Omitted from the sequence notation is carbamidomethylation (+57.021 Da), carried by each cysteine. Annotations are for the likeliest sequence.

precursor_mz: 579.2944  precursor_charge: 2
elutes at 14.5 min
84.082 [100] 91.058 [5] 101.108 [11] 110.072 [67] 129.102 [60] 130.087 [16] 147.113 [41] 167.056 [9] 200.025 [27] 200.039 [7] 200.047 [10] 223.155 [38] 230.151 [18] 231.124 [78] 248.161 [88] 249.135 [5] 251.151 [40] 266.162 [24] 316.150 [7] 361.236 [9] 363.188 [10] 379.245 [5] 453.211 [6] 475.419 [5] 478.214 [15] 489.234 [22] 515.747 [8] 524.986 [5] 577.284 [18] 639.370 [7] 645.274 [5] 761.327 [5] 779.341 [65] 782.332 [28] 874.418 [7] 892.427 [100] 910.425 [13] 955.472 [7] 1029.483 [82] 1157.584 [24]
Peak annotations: 147.113 -> y1 +K; 248.161 -> y2 +T; 363.188 -> y3 +D; 478.214 -> y4 +D; 577.284 -> y5 +V; 779.341 -> y7 +SD; 892.427 -> y8 +L; 1029.483 -> y9 +H; 266.162 -> b2 +KH; 379.245 -> b3 +L; 910.425 -> b8; 129.102 -> y1-H2O; 130.087 -> y1-NH3; 230.151 -> y2-H2O; 761.327 -> y7-H2O; 874.418 -> y8-H2O; 249.135 -> b2-NH3; 361.236 -> b3-H2O; 101.108 -> a1; 1157.584 -> prec; 223.155 -> int(HL-CO); 251.151 -> int(HL); 316.150 -> int(LSD); 453.211 -> int(HLSD); 84.082 -> immonium K-NH3; 110.072 -> immonium H
Match: KHLSDVDDTK
Reliability: 99%
Close rivals: none
Formula: C48H80N14O19 | Calculated mass: 1156.5724 Da | Observed mass: 1156.574 Da | Order not shown by the fragments: S4-D5

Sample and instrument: Sample conditions: organism: Treponema phagedenis; material: cell pellet. enzyme=trypsin. Recorded on Q Exactive.